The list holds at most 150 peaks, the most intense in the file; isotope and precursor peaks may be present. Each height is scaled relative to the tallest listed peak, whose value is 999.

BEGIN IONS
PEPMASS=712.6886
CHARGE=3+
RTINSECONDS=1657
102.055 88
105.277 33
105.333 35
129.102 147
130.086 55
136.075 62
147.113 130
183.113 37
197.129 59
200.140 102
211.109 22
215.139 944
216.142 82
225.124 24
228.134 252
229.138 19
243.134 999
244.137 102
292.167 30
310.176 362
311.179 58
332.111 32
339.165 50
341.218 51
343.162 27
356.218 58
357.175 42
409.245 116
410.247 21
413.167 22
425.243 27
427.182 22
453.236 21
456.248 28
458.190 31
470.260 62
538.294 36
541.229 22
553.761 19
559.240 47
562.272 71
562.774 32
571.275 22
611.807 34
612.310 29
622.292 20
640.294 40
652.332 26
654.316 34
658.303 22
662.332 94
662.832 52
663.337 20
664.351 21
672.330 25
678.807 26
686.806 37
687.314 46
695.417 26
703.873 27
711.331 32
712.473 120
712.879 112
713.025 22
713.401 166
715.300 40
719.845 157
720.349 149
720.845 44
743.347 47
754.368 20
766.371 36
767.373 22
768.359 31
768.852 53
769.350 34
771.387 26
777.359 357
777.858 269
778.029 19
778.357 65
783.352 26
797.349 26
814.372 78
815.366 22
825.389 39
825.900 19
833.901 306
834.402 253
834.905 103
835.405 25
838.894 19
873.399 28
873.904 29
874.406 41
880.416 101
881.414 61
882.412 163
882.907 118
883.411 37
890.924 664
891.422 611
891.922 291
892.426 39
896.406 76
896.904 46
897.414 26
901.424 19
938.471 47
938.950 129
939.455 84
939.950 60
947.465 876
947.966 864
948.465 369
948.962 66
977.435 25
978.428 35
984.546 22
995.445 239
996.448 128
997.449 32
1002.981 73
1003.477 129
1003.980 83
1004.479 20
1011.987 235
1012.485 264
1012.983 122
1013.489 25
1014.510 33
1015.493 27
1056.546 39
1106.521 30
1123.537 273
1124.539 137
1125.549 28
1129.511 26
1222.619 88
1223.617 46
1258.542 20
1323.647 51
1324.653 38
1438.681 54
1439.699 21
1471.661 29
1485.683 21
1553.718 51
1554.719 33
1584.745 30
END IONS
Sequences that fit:
1. LEINLDDTVKDNNNEVYK | secure, 99%
Modified residues: none; Chemical formula: C91H146N24O35; Monoisotopic mass: 2135.0382 Da; Mass error: +2.7 ppm; Intensity explained: 86%; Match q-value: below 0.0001; Neutral mass: 2135.044 Da
Fragment assignments: {"102.055": "immonium E", "129.102": "y1-H2O+", "130.086": "y1-NH3+", "136.075": "immonium Y", "147.113": "y1+", "200.140": "int. IN-CO", "215.139": "a2+", "216.142": "a2+ isotope", "225.124": "b2-H2O+", "228.134": "int. IN", "229.138": "int. IN isotope", "243.134": "b2+", "244.137": "b2+ isotope", "292.167": "y2-H2O+", "310.176": "y2+", "311.179": "y2+ isotope", "332.111": "int. DDT", "339.165": "int. EIN-H2O", "341.218": "int. INL", "343.162": "int. NLD", "356.218": "b3+", "357.175": "int. EIN", "409.245": "y3+", "410.247": "y3+ isotope", "453.236": "b4-NH3+", "456.248": "int. INLD", "458.190": "int. NLDD", "470.260": "b4+", "553.761": "y9-NH3++", "562.272": "y9++", "562.774": "y9++ isotope", "611.807": "y10++", "612.310": "y10++ isotope", "652.332": "y5+", "662.332": "y11++", "662.832": "y11++ isotope", "663.337": "y11++ 2nd isotope", "719.845": "y12++", "720.349": "y12++ isotope", "720.845": "y12++ 2nd isotope", "766.371": "y6+", "767.373": "y6+ isotope", "768.359": "y13-H2O++", "768.852": "y13-NH3++", "769.350": "y13-NH3++ isotope", "777.359": "y13++", "777.858": "y13++ isotope", "778.357": "y13++ 2nd isotope", "825.389": "y14-NH3++", "833.901": "y14++", "834.402": "y14++ isotope", "834.905": "y14++ 2nd isotope", "835.405": "y14++ 3rd isotope", "880.416": "y7+", "881.414": "y7+ isotope", "882.412": "y15-NH3++", "882.907": "y15-NH3++ isotope", "883.411": "y15-NH3++ 2nd isotope", "890.924": "y15++", "891.422": "y15++ isotope", "891.922": "y15++ 2nd isotope", "892.426": "y15++ 3rd isotope", "938.950": "y16-NH3++", "939.455": "y16-NH3++ isotope", "939.950": "y16-NH3++ 2nd isotope", "947.465": "y16++", "947.966": "y16++ isotope", "948.465": "y16++ 2nd isotope", "948.962": "y16++ 3rd isotope", "977.435": "y8-H2O+", "995.445": "y8+", "996.448": "y8+ isotope", "997.449": "y8+ 2nd isotope", "1002.981": "y17-H2O++", "1003.477": "y17-NH3++", "1003.980": "y17-NH3++ isotope", "1004.479": "y17-NH3++ 2nd isotope", "1011.987": "y17++", "1012.485": "y17++ isotope", "1012.983": "y17++ 2nd isotope", "1013.489": "y17++ 3rd isotope", "1106.521": "y9-NH3+", "1123.537": "y9+", "1124.539": "y9+ isotope", "1125.549": "y9+ 2nd isotope", "1222.619": "y10+", "1223.617": "y10+ isotope", "1323.647": "y11+", "1324.653": "y11+ isotope", "1438.681": "y12+", "1553.718": "y13+", "1554.719": "y13+ isotope"}

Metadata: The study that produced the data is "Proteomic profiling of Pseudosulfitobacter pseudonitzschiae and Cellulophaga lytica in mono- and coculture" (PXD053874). Species in the dataset: Cellulophaga lytica and Pseudosulfitobacter pseudonitzschiae. Recorded for this sample: material: cells from agar colonies; medium: RMAR agar (1.2% agar). Proteins were subjected to digestion with trypsin. Recorded with HCD fragmentation (instrument: Orbitrap Exploris 480).